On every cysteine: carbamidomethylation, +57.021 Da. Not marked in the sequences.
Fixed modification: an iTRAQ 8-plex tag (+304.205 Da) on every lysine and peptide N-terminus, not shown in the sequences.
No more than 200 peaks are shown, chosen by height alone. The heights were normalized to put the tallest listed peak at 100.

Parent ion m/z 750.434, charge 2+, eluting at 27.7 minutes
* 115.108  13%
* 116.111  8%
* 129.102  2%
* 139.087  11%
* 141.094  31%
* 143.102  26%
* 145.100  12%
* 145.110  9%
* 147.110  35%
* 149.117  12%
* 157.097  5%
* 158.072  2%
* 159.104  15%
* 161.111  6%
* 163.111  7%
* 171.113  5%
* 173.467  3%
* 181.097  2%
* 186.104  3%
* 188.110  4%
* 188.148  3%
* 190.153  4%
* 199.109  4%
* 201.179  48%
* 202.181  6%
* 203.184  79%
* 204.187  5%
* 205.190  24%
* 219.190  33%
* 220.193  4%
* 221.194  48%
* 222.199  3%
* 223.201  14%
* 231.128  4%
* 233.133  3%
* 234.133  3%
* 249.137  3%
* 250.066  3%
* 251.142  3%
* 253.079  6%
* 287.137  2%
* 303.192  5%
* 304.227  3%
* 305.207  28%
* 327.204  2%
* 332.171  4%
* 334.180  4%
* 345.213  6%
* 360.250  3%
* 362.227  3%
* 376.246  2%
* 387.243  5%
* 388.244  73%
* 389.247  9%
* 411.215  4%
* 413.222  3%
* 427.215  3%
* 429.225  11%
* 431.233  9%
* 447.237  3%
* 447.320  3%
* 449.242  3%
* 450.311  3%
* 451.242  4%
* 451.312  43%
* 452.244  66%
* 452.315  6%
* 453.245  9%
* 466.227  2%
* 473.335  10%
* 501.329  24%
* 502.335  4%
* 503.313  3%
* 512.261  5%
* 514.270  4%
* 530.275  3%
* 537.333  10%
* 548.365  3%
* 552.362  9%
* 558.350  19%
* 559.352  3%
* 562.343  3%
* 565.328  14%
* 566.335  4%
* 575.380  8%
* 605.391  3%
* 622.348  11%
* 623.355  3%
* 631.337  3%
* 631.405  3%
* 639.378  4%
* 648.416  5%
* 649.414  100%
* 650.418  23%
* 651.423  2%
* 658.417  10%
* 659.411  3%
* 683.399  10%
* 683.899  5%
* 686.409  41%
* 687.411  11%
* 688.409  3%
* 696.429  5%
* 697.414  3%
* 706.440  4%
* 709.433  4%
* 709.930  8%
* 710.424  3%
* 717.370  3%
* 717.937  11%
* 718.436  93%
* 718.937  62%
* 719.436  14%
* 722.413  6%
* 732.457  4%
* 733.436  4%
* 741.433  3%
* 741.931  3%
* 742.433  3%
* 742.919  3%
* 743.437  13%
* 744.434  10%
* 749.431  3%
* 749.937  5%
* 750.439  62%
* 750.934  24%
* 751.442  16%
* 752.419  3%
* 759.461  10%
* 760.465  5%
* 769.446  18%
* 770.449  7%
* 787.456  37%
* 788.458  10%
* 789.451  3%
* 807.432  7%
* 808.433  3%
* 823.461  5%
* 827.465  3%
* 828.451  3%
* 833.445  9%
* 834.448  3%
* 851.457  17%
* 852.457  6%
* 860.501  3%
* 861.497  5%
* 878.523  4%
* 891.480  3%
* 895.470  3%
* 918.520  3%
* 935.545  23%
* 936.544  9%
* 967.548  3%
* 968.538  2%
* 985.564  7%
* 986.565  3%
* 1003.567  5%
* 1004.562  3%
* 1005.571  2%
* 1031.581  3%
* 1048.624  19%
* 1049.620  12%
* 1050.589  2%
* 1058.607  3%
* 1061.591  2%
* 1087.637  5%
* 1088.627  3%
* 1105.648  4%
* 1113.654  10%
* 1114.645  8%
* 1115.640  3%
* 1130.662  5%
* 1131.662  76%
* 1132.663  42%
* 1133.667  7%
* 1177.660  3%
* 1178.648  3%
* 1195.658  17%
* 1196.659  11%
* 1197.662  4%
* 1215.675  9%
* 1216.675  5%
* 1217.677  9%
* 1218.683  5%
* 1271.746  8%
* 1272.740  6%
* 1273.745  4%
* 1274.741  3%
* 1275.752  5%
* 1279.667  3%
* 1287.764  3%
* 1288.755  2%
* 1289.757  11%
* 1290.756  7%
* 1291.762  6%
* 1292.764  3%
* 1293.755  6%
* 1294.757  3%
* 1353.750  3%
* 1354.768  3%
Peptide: M[+15.9949]LGQTPTK, near certain
Chemical formula: C51[13C]14H114N16[15N]2O19S; Monoisotopic mass: 1498.8639 Da; Neutral mass: 1498.853 Da
Annotated peaks: 115.108 [reporter ion] | 116.111 [reporter ion] | 451.312 [y1] | 452.244 [b1] | 452.315 [y1 13C] | 453.245 [b1 13C] | 501.329 [b2-CH4SO] | 502.335 [b2-CH4SO 13C] | 537.333 [a2] | 552.362 [y2] | 558.350 [b3-CH4SO] | 559.352 [b3-CH4SO 13C] | 565.328 [b2] | 566.335 [b2 13C] | 622.348 [b3] | 623.355 [b3 13C] | 631.405 [y3-H2O] | 649.414 [y3] | 650.418 [y3 13C] | 651.423 [y3 13C2] | 686.409 [b4-CH4SO] | 687.411 [b4-CH4SO 13C] | 688.409 [b4-CH4SO 13C2] | 718.436 [precursor-CH4SO^2] | 718.937 [precursor-CH4SO^2 13C] | 719.436 [precursor-CH4SO^2 13C2] | 732.457 [y4-H2O] | 733.436 [y4-NH3] | 741.433 [precursor-H2O^2] | 741.931 [precursor-H2O^2 13C] | 742.433 [precursor-H2O^2 13C2] | 750.439 [precursor^2] | 750.934 [precursor^2 13C] | 751.442 [precursor^2 13C2] | 787.456 [b5-CH4SO] | 788.458 [b5-CH4SO 13C] | 823.461 [a5] | 833.445 [b5-H2O] | 834.448 [b5-H2O 13C] | 851.457 [b5] | 852.457 [b5 13C] | 860.501 [y5-H2O] | 861.497 [y5-NH3] | 878.523 [y5] | 918.520 [y6-NH3] | 935.545 [y6] | 936.544 [y6 13C] | 1048.624 [y7] | 1049.620 [y7 13C]

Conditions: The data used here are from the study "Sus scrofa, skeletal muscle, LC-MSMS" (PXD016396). The analysed material came from Sus scrofa domesticus. Recorded for this sample: run type: fraction series; strain: Duroc x Landrace x Large White crossbred; material: longissimus dorsi skeletal muscle; multiplexed diets: control (1.31% lysine), lysine deficiency (0.83% lysine), lysine rescue, pooled reference; fraction: 14. The proteins were cleaved with trypsin. Precursors were fragmented using HCD; instrument: Orbitrap Fusion.